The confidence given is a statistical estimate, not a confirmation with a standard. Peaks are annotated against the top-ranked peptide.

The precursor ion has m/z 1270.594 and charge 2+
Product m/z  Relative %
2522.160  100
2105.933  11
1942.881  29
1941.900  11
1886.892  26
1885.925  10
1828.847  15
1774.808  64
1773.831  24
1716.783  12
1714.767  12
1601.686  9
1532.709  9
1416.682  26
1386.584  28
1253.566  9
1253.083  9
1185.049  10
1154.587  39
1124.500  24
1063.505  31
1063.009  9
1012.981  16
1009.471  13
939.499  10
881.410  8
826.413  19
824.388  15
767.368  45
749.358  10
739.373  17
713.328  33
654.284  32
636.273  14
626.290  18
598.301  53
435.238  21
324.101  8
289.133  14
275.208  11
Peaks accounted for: y2 275.208 | y3 435.238 | y4 598.301 | y5 713.328 | y6 826.413 | y7 939.499 | y9 1154.587 | y11 1416.682 | y14 1716.783 | y16 1886.892 | y18^2 1063.009 | b7 654.284 | b8 767.368 | b9 824.388 | b10 881.410 | b11 1009.471 | b12 1124.500 | b14 1386.584 | b16 1601.686 | b17 1714.767 | b19 1942.881 | b20 2105.933 | b7-18 636.273 | b8-18 749.358 | a7 626.290 | a8 739.373 | int C(cam)K 289.133 | int YC(cam) 324.101
Interpretation: ATAGDTHLGGQDFDTNLLDYC(cam)KK (very high)
Chemical formula: C108H166N30O39S | Calculated monoisotopic mass: 2539.1649 Da | Matched intensity: 65% | Precursor neutral mass: 2539.173 Da

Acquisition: Biological source: Sordaria macrospora. Recorded for this sample: strain: R19027 (wild type); genotype: wild type; genome: PRJNA391581; material: mycelium; time: 7 days; medium: BMM liquid medium; method: trypsin digestion, pH 8. Proteins were proteolysed with trypsin.